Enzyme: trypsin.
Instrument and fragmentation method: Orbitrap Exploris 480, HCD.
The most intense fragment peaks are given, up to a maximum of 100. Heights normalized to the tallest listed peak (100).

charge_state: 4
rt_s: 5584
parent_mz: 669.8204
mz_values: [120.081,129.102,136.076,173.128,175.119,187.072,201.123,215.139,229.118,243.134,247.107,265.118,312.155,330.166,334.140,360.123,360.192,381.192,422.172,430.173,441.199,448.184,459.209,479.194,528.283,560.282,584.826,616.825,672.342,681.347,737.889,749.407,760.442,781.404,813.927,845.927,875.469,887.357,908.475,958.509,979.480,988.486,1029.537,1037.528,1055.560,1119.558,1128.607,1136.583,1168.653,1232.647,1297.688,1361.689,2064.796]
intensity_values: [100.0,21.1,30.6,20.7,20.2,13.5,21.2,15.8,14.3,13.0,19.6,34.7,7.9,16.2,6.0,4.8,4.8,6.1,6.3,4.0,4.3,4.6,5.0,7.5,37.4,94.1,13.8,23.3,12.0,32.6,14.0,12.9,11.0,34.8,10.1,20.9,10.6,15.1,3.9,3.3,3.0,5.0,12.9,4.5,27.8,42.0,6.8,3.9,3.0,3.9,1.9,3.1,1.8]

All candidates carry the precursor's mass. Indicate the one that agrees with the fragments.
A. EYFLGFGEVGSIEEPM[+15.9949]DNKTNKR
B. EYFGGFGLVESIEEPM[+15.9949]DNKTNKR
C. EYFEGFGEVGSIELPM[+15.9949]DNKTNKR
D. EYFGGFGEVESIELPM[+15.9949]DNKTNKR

D, EYFGGFGEVESIELPM[+15.9949]DNKTNKR.

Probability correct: 99%
Fragment ions: imm F (120.081), imm Y (136.076), internal SI-CO (173.128), y1 (175.119), internal GE (187.072), internal SI (201.123), internal IE-CO (215.139), internal EV (229.118), internal IE (243.134), a2 (265.118), internal ESI-H2O (312.155), internal ESI (330.166), internal FGE (334.140), internal PM[+15.9949]D (360.123), b3-H2O (422.172), internal ESIE (459.209), b4-H2O (479.194), y9-CH4SO 2+ (528.283), y9 2+ (560.282), y10-CH4SO 2+ (584.826), y10 2+ (616.825), y11-H2O 2+ (672.342), y11 2+ (681.347), y12 2+ (737.889), y13-CH4SO 2+ (749.407), y6 (760.442), y13 2+ (781.404), y14-CH4SO 2+ (813.927), y14 2+ (845.927), y7 (875.469), b8 (887.357), y8-CH4SO (958.509), y17-H2O 2+ (979.480), y17 2+ (988.486), y9-CH4SO (1055.560), y9 (1119.558), y10 (1232.647), y11-CH4SO (1297.688), y11 (1361.689)